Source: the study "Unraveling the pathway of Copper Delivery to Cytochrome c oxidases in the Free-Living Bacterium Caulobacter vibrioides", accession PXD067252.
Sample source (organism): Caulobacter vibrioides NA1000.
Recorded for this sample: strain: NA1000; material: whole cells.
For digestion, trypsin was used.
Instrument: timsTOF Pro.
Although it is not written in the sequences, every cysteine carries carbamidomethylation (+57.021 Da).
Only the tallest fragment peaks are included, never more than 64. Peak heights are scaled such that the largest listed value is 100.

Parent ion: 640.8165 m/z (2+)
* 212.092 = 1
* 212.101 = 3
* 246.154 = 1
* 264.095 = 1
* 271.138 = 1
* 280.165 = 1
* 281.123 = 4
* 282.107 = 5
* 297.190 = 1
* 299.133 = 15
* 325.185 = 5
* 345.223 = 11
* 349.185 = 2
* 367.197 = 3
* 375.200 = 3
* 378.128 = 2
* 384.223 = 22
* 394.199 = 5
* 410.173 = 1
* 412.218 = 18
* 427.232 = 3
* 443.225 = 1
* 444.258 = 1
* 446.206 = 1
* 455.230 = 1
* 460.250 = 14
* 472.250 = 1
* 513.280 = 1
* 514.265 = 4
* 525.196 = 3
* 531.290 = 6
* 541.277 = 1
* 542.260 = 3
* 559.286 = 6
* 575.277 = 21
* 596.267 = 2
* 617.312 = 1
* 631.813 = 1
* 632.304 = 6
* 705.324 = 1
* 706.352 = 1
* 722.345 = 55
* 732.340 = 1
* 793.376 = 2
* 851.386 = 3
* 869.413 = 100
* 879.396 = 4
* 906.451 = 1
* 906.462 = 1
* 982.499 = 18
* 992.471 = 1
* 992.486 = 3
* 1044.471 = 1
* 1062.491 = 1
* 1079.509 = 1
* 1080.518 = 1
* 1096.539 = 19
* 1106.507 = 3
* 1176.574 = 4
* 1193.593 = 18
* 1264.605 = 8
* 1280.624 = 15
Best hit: SPNIFFDDVAR
Estimated probability: 0.99
Calculated monoisotopic mass: 1279.6197 Da | Mass error: -1.0 ppm | Explained intensity: 87% | Bonds covered: 10 of 10 | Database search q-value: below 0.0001 | Measured neutral mass: 1279.618 Da | Stretches of unproven order: none
Fragment assignments: 212.101 [int PN]; 246.154 [y2]; 271.138 [a3]; 281.123 [b3-H2O]; 282.107 [b3-NH3]; 299.133 [b3]; 325.185 [int PNI]; 345.223 [y3]; 375.200 [int NIF]; 378.128 [int FDD]; 384.223 [a4]; 412.218 [b4]; 443.225 [y4-NH3]; 460.250 [y4]; 472.250 [int PNIF]; 525.196 [int FFDD]; 531.290 [a5]; 541.277 [b5-H2O]; 542.260 [b5-NH3]; 559.286 [b5]; 575.277 [y5]; 631.813 [prec-H2O^2]; 632.304 [prec-NH3^2]; 705.324 [y6-NH3]; 706.352 [b6]; 722.345 [y6]; 869.413 [y7]; 982.499 [y8]; 1079.509 [y9-NH3]; 1080.518 [y9-NH3 13C]; 1096.539 [y9]; 1106.507 [b10]; 1176.574 [y10-NH3]; 1193.593 [y10]; 1280.624 [prec]